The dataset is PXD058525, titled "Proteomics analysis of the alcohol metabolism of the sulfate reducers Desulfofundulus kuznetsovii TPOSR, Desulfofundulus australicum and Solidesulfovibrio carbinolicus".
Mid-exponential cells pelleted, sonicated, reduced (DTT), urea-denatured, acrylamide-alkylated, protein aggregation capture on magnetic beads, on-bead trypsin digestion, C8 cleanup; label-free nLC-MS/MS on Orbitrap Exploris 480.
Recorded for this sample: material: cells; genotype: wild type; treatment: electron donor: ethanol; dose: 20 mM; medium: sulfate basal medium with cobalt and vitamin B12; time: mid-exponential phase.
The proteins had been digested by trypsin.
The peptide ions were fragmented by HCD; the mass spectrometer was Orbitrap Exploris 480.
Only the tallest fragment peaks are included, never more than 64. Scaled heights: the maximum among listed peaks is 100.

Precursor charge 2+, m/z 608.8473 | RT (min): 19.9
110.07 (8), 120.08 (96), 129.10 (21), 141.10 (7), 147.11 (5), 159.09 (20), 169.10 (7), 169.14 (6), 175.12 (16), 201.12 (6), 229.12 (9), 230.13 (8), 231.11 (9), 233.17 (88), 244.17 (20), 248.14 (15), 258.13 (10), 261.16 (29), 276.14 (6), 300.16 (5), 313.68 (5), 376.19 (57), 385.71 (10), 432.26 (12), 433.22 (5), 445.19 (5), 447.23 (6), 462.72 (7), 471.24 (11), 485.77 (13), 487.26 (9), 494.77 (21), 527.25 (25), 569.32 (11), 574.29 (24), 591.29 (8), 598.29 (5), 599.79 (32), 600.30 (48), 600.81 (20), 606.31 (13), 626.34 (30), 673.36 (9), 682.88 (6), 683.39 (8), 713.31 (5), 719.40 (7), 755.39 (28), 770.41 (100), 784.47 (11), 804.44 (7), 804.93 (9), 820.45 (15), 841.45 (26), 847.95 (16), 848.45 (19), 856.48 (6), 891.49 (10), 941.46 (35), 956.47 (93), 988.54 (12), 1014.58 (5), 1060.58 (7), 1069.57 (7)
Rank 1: RFEPNLVSVR - 90%
PTMs: none; Elemental formula: C54H89N17O15; Calculated mass: 1215.6724 Da; Precursor mass error: +6.3 ppm; Explained intensity: 12%; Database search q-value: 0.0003; Neutral mass: 1215.680 Da; Order taken from the database: F2-E3, P4-V7, S8-V9
Assignments: 120.08 (immonium F), 175.12 (y1), 433.22 (b3), 784.47 (y7), 856.48 (b7), 1060.58 (y9)
Another precursor seems to contribute: FLDAPVSGGEPK [z=2] - 147.11 (y1), 244.17 (y2), 261.16 (b2), 376.19 (b3), 447.23 (b4), 574.29 (y6), 673.36 (y7), 770.41 (y8), 841.45 (y9), 956.47 (y10)